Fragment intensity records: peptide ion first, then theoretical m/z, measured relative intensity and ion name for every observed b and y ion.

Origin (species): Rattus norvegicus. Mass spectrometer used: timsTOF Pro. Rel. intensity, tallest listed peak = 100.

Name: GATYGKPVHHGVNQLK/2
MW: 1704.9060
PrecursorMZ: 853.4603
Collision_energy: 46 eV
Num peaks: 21
230.114 33 b3
388.255 35 y3
450.198 47 b5
502.298 41 y4
578.293 41 b6
601.367 70 y5
658.388 74 y6
675.346 24 b7
774.414 49 b8
795.447 51 y7
911.473 29 b9
932.506 46 y8
1031.574 9 y9
1048.532 26 b10
1105.554 18 b11
1128.627 100 y10
1204.622 24 b12
1256.722 29 y11
1313.744 25 y12
1318.665 20 b13
1446.724 5 b14

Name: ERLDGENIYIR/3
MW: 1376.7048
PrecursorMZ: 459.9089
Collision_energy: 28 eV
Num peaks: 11
288.203 17 y2
399.235 13 b3
451.266 100 y3
514.262 30 b4
564.350 27 y4
571.283 40 b5
678.393 23 y5
700.326 47 b6
807.436 19 y6
814.369 50 b7
927.453 18 b8

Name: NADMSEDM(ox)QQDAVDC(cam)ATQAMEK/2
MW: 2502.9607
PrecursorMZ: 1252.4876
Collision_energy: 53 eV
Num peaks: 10
519.187 92 b5
606.292 93 y5
707.339 71 y6
778.376 100 y7
910.292 56 b8
938.407 82 y8
1038.350 51 b9
1053.434 92 y9
1152.502 60 y10
1166.409 64 b10

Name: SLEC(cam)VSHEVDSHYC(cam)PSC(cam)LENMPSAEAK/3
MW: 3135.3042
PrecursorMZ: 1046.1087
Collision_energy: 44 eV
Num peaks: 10
602.314 21 y6
733.355 57 y7
772.328 90 b13(2+)
847.398 45 y8
852.343 62 b14(2+)
942.399 100 b8
1145.464 69 b19(2+)
1274.531 59 y22(2+)
1460.088 46 b25(2+)
1593.671 42 y14

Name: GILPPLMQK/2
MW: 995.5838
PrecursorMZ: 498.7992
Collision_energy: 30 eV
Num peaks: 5
519.296 14 y4
616.349 35 y5
713.401 100 y6
722.427 14 b7
826.486 31 y7

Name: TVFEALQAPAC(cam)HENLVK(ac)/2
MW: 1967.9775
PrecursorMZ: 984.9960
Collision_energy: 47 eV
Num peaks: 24
288.192 100 y2
348.192 20 b3
401.276 47 y3
477.234 55 b4
515.319 39 y4
548.271 99 b5
644.361 27 y5
661.356 23 b6
781.420 49 y6
789.414 25 b7
860.451 63 b8
941.451 29 y7
957.504 16 b9
1012.488 39 y8
1028.541 10 b10
1109.541 75 y9
1180.578 42 y10
1188.572 10 b11
1308.636 36 y11
1325.631 19 b12
1421.721 15 y12
1454.673 9 b13
1492.758 14 y13
1681.800 13 b15

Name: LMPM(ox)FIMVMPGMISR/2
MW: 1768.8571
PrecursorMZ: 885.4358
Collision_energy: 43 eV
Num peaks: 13
245.132 43 b2
262.151 32 y2
342.185 42 b3
636.288 35 b5
660.350 100 y6
749.372 35 b6
791.390 46 y7
880.413 27 b7
890.459 34 y8
1021.499 27 y9
1134.583 13 y10
1281.652 14 y11
1525.740 37 y13

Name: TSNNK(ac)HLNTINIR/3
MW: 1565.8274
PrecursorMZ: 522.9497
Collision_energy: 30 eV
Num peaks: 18
288.203 68 y2
402.246 94 y3
422.256 57 y7(2+)
490.785 59 y8(2+)
515.330 30 y4
575.838 100 y9(2+)
616.378 32 y5
632.860 44 y10(2+)
640.323 30 b11(2+)
689.881 44 y11(2+)
724.337 13 b6
730.421 53 y6
733.397 84 y12(2+)
837.421 27 b7
843.505 22 y7
980.564 30 y8
1052.512 15 b9
1150.669 30 y9

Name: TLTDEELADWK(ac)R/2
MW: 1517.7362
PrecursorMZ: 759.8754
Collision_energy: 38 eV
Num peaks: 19
215.139 62 b2
316.187 39 b3
345.224 19 y2
431.214 30 b4
531.304 52 y3
560.256 44 b5
646.331 92 y4
689.299 52 b6
717.368 100 y5
802.383 5 b7
830.452 68 y6
873.420 27 b8
959.495 32 y7
988.447 5 b9
1088.537 25 y8
1174.526 11 b10
1203.564 21 y9
1304.612 37 y10
1344.632 15 b11